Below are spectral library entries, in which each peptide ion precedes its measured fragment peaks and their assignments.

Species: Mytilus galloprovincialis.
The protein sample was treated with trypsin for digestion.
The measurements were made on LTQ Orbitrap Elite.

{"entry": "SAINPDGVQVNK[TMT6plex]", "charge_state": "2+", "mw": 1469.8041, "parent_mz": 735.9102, "mz": [136.076, 141.102, 158.136, 159.076, 173.150, 175.119, 175.157, 183.113, 185.092, 188.160, 195.076, 200.139, 210.088, 212.103, 213.087, 226.118, 226.154, 227.139, 229.167, 230.170, 251.248, 253.242, 253.254, 254.150, 257.161, 257.255, 257.268, 259.262, 259.274, 270.108, 272.160, 285.154, 289.207, 292.092, 293.076, 310.103, 313.244, 317.202, 323.170, 327.130, 327.967, 330.270, 341.182, 350.221, 351.311, 367.125, 369.176, 376.276, 384.150, 386.201, 386.259, 455.260, 466.193, 473.289, 480.267, 485.769, 490.318, 497.234, 501.286, 502.296, 537.289, 561.106, 580.326, 589.387, 602.371, 608.321, 665.346, 673.408, 686.178, 699.432, 700.422, 714.031, 717.446, 745.360, 782.456, 794.383, 816.510, 818.694, 856.505, 873.535, 909.413, 944.953, 970.595, 975.003, 975.189, 978.429, 988.559, 996.432, 1057.066, 1085.620, 1086.016, 1092.298, 1097.965, 1099.181, 1147.992, 1210.607, 1285.646, 1288.419, 1413.922, 1445.401], "I": [5, 3, 2, 11, 5, 6, 4, 5, 3, 7, 5, 4, 2, 3, 12, 3, 2, 2, 2, 94, 70, 69, 76, 4, 2, 100, 81, 94, 75, 24, 7, 3, 4, 3, 4, 4, 5, 15, 6, 2, 2, 4, 17, 2, 7, 3, 7, 37, 3, 2, 4, 11, 3, 3, 7, 2, 35, 3, 5, 2, 9, 2, 4, 29, 34, 7, 3, 13, 2, 4, 11, 2, 23, 2, 2, 3, 3, 2, 3, 15, 12, 2, 7, 2, 2, 3, 10, 3, 2, 11, 2, 3, 3, 2, 2, 3, 3, 3, 3, 2], "label": ["", "", "", "b2+", "", "", "", "", "", "", "", "", "", "", "", "", "", "", "", "intact tag", "", "", "", "b3-H2O+", "", "", "", "", "", "", "b3+", "", "", "", "", "", "", "", "", "", "", "", "", "", "", "", "b4-NH3+", "y1+", "", "b4+", "", "", "", "y2-NH3+", "", "", "y2+", "", "", "", "", "", "", "y3+", "", "", "", "", "", "y4-H2O+", "y4-NH3+", "", "y4+", "", "", "", "y5+", "", "y6-NH3+", "y6+", "", "", "", "", "", "", "y7+", "", "", "y8+", "", "", "", "", "", "", "", "", "", ""]}
Chance of being right: 0.99

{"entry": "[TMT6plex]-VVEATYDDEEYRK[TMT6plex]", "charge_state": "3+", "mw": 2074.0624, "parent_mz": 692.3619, "mz": [102.055, 136.075, 144.115, 144.121, 146.128, 159.133, 171.149, 172.110, 173.092, 174.123, 175.156, 186.153, 188.160, 199.144, 201.087, 201.124, 204.134, 229.118, 229.166, 230.170, 237.124, 239.154, 251.103, 251.247, 255.249, 255.261, 257.255, 257.268, 259.262, 261.268, 265.118, 285.228, 288.203, 293.242, 300.155, 301.243, 328.254, 329.238, 338.182, 341.218, 348.223, 349.231, 351.310, 376.275, 400.311, 428.307, 445.884, 477.266, 515.351, 529.352, 537.314, 557.349, 596.268, 600.390, 602.315, 628.386, 668.370, 678.414, 695.435, 711.419, 729.434, 749.380, 795.388, 799.403, 807.453, 824.477, 910.420, 936.492, 953.527, 958.962, 981.974, 1007.516, 1068.539, 1075.617, 1079.526, 1122.539, 1161.454, 1166.538, 1183.564, 1251.579, 1329.600, 1346.618, 1361.567, 1380.608, 1389.553, 1423.087, 1440.290, 1447.685, 1489.632, 1518.710, 1561.665, 1588.692, 1590.688, 1647.738, 1712.730, 1746.793, 1746.822, 1760.777, 1765.815, 1917.929], "I": [4, 31, 5, 3, 2, 2, 3, 3, 2, 2, 2, 3, 11, 4, 2, 4, 3, 9, 2, 100, 5, 3, 2, 58, 47, 34, 55, 66, 84, 82, 3, 6, 2, 4, 3, 25, 3, 26, 4, 4, 8, 8, 5, 23, 3, 15, 2, 7, 7, 4, 2, 26, 5, 3, 3, 17, 2, 9, 4, 5, 11, 3, 6, 3, 4, 2, 4, 3, 7, 2, 2, 4, 13, 5, 3, 6, 2, 4, 7, 3, 4, 4, 3, 3, 4, 2, 2, 7, 3, 4, 3, 5, 4, 5, 2, 4, 6, 8, 3, 6], "label": ["immonium E", "immonium Y", "", "", "", "", "", "", "", "", "", "", "", "", "", "", "", "", "", "intact tag", "", "", "", "", "", "", "", "", "", "", "", "", "", "", "internal VEA", "a1+", "", "b1+", "", "", "y3++", "", "", "y1+", "a2+", "b2+", "", "y5++", "y2-NH3+", "a3+", "", "b3+", "", "a4+", "", "b4+", "", "y3-NH3+", "y3+", "b5-H2O+", "b5+", "", "", "", "y4-NH3+", "y4+", "", "y5-NH3+", "y5+", "", "", "b7+", "y6+", "", "", "b8+", "", "y7-NH3+", "y7+", "b9+", "y8-NH3+", "y8+", "", "b10+", "", "", "", "y9+", "", "y10+", "", "", "", "y11+", "", "", "y12+", "", "", ""]}
Chance of being right: 0.99

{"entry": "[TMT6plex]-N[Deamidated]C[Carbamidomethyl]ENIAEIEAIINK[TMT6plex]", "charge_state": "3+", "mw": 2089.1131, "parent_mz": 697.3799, "mz": [102.055, 102.792, 113.950, 116.861, 121.502, 132.055, 132.830, 134.313, 135.898, 136.279, 140.021, 150.245, 153.120, 166.967, 168.243, 175.119, 176.251, 188.421, 194.592, 197.130, 197.652, 199.196, 201.088, 211.181, 215.139, 226.896, 230.170, 234.815, 240.876, 243.135, 251.249, 253.242, 253.256, 255.249, 257.255, 257.268, 259.262, 259.275, 260.007, 291.280, 294.127, 314.173, 322.540, 329.679, 330.129, 330.269, 345.198, 347.186, 351.988, 374.660, 376.276, 391.470, 431.202, 438.978, 466.725, 490.319, 501.287, 505.231, 569.219, 603.403, 606.273, 631.521, 634.270, 677.586, 716.490, 720.318, 748.315, 787.523, 833.403, 861.397, 865.904, 875.061, 904.432, 916.567, 932.435, 933.817, 965.746, 1061.479, 1195.733, 1228.301, 1283.744, 1316.068, 1414.175, 1476.017, 1477.626, 1575.802, 1577.147, 1610.958, 1634.584, 1660.027, 1722.995, 1791.759, 1887.524, 1995.262], "I": [8, 3, 4, 3, 4, 3, 3, 3, 3, 3, 3, 3, 3, 3, 3, 4, 3, 4, 3, 7, 4, 3, 9, 3, 4, 3, 36, 4, 4, 10, 13, 14, 8, 14, 32, 16, 25, 26, 3, 5, 4, 11, 4, 4, 4, 5, 19, 4, 4, 4, 22, 4, 8, 4, 5, 56, 5, 15, 4, 54, 6, 4, 21, 5, 20, 11, 100, 14, 16, 28, 5, 5, 5, 6, 31, 5, 6, 71, 5, 6, 6, 6, 6, 7, 6, 7, 8, 6, 8, 6, 8, 8, 8, 8], "label": ["immonium E", "", "", "", "", "", "", "", "", "", "", "", "", "", "", "", "", "", "", "", "", "", "internal AE", "", "internal EI-CO", "", "intact tag", "", "", "internal EI", "", "", "", "", "", "", "", "", "", "", "", "internal IAE", "", "", "", "", "b1+", "", "", "", "y1+", "", "", "", "", "y2+", "", "b2+", "", "y3+", "a3+", "", "b3+", "", "y4+", "a4+", "b4+", "y5+", "a5+", "b5+", "", "", "", "y6+", "b6+", "", "", "b7+", "", "", "", "", "", "", "", "", "", "", "", "", "", "", "", ""]}
Chance of being right: 0.99